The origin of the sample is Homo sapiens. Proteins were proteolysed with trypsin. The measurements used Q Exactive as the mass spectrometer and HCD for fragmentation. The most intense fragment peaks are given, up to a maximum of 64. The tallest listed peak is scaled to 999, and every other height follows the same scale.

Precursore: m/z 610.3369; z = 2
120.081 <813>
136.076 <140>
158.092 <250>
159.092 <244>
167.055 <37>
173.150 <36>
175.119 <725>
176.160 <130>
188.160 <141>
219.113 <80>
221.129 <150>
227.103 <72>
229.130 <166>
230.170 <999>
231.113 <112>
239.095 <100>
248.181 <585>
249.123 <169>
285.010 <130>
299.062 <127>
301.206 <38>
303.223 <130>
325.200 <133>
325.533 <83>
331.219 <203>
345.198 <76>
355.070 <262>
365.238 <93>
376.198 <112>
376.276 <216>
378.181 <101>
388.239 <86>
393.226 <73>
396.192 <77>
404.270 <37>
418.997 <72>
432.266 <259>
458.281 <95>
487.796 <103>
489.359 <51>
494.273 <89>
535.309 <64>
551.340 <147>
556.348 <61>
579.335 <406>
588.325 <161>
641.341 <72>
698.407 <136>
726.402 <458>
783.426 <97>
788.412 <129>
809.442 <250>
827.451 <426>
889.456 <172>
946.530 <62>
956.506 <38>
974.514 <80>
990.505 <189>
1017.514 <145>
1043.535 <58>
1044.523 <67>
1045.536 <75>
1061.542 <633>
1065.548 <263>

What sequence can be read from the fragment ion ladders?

Precursor m/z 610.3369 at 2+ works out to 1218.659 Da neutral mass.

y series, C-terminal end first, starting from the mass of water plus a proton (19.018):
y1 175.119: +156.101 = R
y3 393.226: +218.107 = perhaps A + F (order unknown)
y4 494.273: +101.047 = T
y5 641.341: +147.068 = F
y6 788.412: +147.071 = F
y7 889.456: +101.044 = T
From: last y ion; to: whole peptide (MH+); difference: 330.21 = T with the terminal +229.16

From a start of one proton (1.007), the b ions read from the N-terminal end:
b1 331.219: +330.212 = T with the terminal +229.16
b2 432.266: +101.047 = T
b3 579.335: +147.069 = F
b4 726.402: +147.067 = F
b5 827.451: +101.049 = T
b6 974.514: +147.063 = F
MH+ - H2O - last b ion: 227.14 = perhaps A + R, or L/I + N, or Q + V (order unknown)

Across the two ladders, b 974.514 to the complement of y 175.119: 71.04 = A

Peptide: (tmt)-TTFFTFAR | calculated mass: 1218.660 Da.

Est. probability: 0.99
Fragment assignments: 230.170 = cleaved tag; 120.081 = imm. F; 175.119 = y1; 726.402 = b4; 827.451 = b5; 579.335 = b3; 432.266 = b2; 158.092 = y1-NH3; 809.442 = b5-H2O; 331.219 = b1; 889.456 = y7; 249.123 = int. TF; 229.130 = y2-NH3; 221.129 = int. TF-CO; 551.340 = a3; 698.407 = a4; 303.223 = a1; 788.412 = y6; 231.113 = int. TF-H2O; 376.198 = y3-NH3; 378.181 = int. TFF-H2O; 494.273 = y4; 974.514 = b6; 219.113 = int. FA; 396.192 = int. TFF; 393.226 = y3; 641.341 = y5; 946.530 = a6; 956.506 = b6-H2O; 404.270 = a2